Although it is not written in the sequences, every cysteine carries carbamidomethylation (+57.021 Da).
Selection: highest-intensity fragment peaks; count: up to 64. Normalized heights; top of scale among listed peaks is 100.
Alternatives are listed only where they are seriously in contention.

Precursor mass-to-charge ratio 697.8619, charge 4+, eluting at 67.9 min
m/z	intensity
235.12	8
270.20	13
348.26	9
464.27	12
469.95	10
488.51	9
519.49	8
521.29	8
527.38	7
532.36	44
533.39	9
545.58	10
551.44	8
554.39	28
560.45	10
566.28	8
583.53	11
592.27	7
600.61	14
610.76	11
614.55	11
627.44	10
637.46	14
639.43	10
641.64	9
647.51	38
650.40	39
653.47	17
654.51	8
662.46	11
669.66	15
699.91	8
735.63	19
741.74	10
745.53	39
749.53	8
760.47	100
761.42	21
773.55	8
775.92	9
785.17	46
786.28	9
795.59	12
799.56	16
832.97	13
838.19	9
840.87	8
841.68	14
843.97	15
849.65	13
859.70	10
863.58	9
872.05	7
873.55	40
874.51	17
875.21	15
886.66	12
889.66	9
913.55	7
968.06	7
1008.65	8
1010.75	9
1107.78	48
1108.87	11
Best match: KTCE(+14.02)EHQLCVVAVLPHILDTGAAGR (prob. 35%); or KTCEE(+14.02)HQLCVVAVLPHILDTGAAGR (prob. 30%); or K(+14.02)TCEEHQLCVVAVLPHILDTGAAGR (prob. 25%)
Protein's organism: Ovis aries
Annotation for the leading candidate:
- y8, 760.47
- y11, 1107.78
- b13++, 785.17
- y6, 532.36
- y9, 873.55
- y15++, 745.53
- b10++, 650.40
- y7, 647.51
- y11++, 554.39
- y8 isotope, 761.42
- b12++, 735.63
- y9 isotope, 874.51
- b6, 799.56
- y17++, 875.21
- b14++, 841.68
- y11 isotope, 1108.87
- b5, 662.46
- y10, 1010.75
- b11++, 699.91

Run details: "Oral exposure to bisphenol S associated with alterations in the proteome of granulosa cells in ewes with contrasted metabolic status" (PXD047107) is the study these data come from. Source organism: Ovis aries. Recorded for this sample: strain: Ile-de-France; material: granulosa cells from preovulatory follicles; fraction: gel band 2. The digesting enzyme was trypsin. The measurements were made on LTQ Orbitrap Velos. Fragment m/z values are accurate only to about 0.5.